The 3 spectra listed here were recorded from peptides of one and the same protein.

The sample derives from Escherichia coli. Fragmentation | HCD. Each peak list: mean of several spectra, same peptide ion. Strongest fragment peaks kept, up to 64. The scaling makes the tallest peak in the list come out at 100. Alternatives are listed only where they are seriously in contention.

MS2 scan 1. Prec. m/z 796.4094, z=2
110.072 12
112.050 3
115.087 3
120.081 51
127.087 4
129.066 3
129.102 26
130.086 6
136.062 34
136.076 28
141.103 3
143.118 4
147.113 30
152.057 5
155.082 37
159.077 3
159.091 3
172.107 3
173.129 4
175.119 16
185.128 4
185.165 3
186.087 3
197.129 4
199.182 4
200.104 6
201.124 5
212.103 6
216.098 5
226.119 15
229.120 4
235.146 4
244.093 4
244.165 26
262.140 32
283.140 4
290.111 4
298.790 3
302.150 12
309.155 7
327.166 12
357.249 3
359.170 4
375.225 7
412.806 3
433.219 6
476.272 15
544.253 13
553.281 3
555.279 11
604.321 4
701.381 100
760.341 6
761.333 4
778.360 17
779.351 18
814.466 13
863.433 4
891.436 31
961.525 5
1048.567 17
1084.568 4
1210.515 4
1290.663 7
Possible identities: {"PGFGGQSFIPQTLDK": "near certain"}
Peak identities: 120.081 -> imm. F | 127.087 -> a2 | 129.102 -> y1-18 | 130.086 -> y1-17 | 147.113 -> y1 | 155.082 -> b2 | 186.087 -> int. GQ | 201.124 -> int. LD-28 | 216.098 -> int. QS | 226.119 -> int. PQ | 229.120 -> int. LD | 262.140 -> y2 | 302.150 -> b3 | 309.155 -> int. PQT-18 | 327.166 -> int. PQT | 359.170 -> b4 | 375.225 -> y3 | 476.272 -> y4 | 544.253 -> b6 | 555.279 -> int. PQTLD | 701.381 -> y6 | 760.341 -> b8-18 | 761.333 -> b8-17 | 778.360 -> b8 | 814.466 -> y7 | 863.433 -> a9 | 891.436 -> b9 | 961.525 -> y8 | 1048.567 -> y9 | 1290.663 -> y12

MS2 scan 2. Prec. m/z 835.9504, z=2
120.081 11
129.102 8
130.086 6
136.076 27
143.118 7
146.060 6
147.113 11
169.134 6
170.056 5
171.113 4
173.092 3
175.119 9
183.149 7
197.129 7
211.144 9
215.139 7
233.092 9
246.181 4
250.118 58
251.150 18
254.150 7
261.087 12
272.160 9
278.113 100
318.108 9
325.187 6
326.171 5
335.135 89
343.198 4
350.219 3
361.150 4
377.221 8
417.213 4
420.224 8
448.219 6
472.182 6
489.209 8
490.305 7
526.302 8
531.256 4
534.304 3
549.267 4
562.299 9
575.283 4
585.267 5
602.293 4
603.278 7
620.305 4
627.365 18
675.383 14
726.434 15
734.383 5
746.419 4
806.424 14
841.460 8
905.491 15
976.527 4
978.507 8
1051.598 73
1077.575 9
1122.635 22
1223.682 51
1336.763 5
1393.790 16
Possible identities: {"NYGITAPIDVHLMVK": "near certain"}
Peak identities: 129.102 -> y1-18 | 130.086 -> y1-17 | 136.076 -> imm. Y | 143.118 -> int. GI-28 | 147.113 -> y1 | 171.113 -> int. GI | 173.092 -> int. TA | 183.149 -> int. PI-28 | 197.129 -> int. IT-18 | 211.144 -> int. PI | 215.139 -> int. IT | 246.181 -> y2 | 250.118 -> a2 | 251.150 -> int. HL | 254.150 -> int. GIT-18 | 261.087 -> b2-17 | 272.160 -> int. GIT | 278.113 -> b2 | 318.108 -> b3-17 | 326.171 -> int. PID | 335.135 -> b3 | 343.198 -> int. GITA | 350.219 -> int. VHL | 377.221 -> y3 | 420.224 -> a4 | 448.219 -> b4 | 490.305 -> y4 | 526.302 -> y9^2 | 531.256 -> b5-18 | 549.267 -> b5 | 562.299 -> int. PIDVH | 602.293 -> b6-18 | 603.278 -> b6-17 | 620.305 -> b6 | 627.365 -> y5 | 675.383 -> int. PIDVHL | 726.434 -> y6 | 841.460 -> y7 | 1051.598 -> y9 | 1122.635 -> y10 | 1223.682 -> y11 | 1336.763 -> y12 | 1393.790 -> y13

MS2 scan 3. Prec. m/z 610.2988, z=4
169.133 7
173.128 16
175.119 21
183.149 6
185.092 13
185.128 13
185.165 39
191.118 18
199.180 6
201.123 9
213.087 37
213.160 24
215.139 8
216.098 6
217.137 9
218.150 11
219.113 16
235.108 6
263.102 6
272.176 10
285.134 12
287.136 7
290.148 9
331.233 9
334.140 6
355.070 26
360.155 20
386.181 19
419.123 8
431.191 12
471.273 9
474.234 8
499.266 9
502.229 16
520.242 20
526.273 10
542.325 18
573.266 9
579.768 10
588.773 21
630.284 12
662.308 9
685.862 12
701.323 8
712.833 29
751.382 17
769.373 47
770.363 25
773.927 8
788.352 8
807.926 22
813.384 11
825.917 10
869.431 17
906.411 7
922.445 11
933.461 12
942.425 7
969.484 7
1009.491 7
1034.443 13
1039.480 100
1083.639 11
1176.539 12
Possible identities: {"PDFAAAGASIITFHPEASEHVDR": "near certain"}
Peak identities: 173.128 -> int. SI-28 | 175.119 -> y1 | 185.092 -> a2 | 201.123 -> int. SI | 213.087 -> b2 | 215.139 -> int. IT | 216.098 -> int. GAS | 219.113 -> y5^3 | 235.108 -> int. DF-28 | 263.102 -> int. DF | 285.134 -> int. FH | 287.136 -> int. AGAS | 290.148 -> y2 | 334.140 -> int. DFA | 360.155 -> b3 | 386.181 -> int. TFH | 431.191 -> b4 | 474.234 -> a5 | 499.266 -> int. ITFH | 502.229 -> b5 | 520.242 -> y9^2 | 526.273 -> y4 | 573.266 -> b6 | 579.768 -> y10-18^2 | 588.773 -> y10^2 | 630.284 -> b7 | 662.308 -> y11^2 | 701.323 -> b8 | 712.833 -> y12^2 | 769.373 -> y13^2 | 788.352 -> b9 | 813.384 -> y7 | 825.917 -> y14^2 | 869.431 -> y15^2 | 933.461 -> y17^2 | 942.425 -> y8 | 1039.480 -> y9 | 1176.539 -> y10

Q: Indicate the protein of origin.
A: Ribulose-phosphate 3-epimerase (rpe, P0AG07).

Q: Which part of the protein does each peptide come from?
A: NYGITAPIDVHLMVK (58-72), PDFAAAGASIITFHPEASEHVDR (79-101), PGFGGQSFIPQTLDK (143-157).

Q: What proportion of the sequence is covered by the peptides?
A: 24% coverage, from 53 of 225 residues.